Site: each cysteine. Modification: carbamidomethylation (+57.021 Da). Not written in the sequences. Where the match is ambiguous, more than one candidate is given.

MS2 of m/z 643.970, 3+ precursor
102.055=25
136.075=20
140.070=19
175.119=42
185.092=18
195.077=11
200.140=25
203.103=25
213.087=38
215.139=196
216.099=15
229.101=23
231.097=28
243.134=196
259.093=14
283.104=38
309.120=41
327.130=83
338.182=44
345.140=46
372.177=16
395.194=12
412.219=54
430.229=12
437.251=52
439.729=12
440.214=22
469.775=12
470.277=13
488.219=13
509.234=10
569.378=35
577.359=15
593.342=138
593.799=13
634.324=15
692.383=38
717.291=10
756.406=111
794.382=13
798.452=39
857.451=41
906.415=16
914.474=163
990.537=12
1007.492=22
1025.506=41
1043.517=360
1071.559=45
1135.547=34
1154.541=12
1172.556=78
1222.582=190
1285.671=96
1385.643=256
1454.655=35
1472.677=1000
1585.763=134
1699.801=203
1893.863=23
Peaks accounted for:
  175.119 y1
  577.359 y4
  692.383 y5
  439.729 y7^2
  1007.492 y8
  1135.547 y9
  1222.582 y10
  1385.643 y11
  1472.677 y12
  1585.763 y13
  1699.801 y14
  231.097 b2
  345.140 b3
  338.182 y5-NH3^2
  1454.655 y12-H2O
  213.087 b2-H2O
  327.130 b3-H2O
  440.214 b4-H2O
  102.055 a1
  203.103 a2
  216.099 int TN
  136.075 Y immonium
Candidate sequences: {"ETNISYSQEADDRVFR": "99%"}
Theoretical neutral mass: 1928.8864 Da; Backbone bonds with an ion: 11 of 15; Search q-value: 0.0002; Protein match: Alkyldihydroxyacetonephosphate synthase, peroxisomal (AGPS, O00116); Organism: Homo sapiens; Observed mass: 1928.888 Da; Stretches of unproven order: E1-T2, A10-D11, R13-F15

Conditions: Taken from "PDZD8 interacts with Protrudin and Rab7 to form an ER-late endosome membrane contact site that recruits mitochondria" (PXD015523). Species sampled: Homo sapiens. Recorded for this sample: strain: HCT116; material: cells; treatment: DSP crosslinking; extract: immunoprecipitation, on-bead tryptic digest. Cleavage enzyme: trypsin. MS instrument: Q Exactive Plus. Peaks come from MaxQuant's processed lists, in which most multiply charged fragments are given as 1+.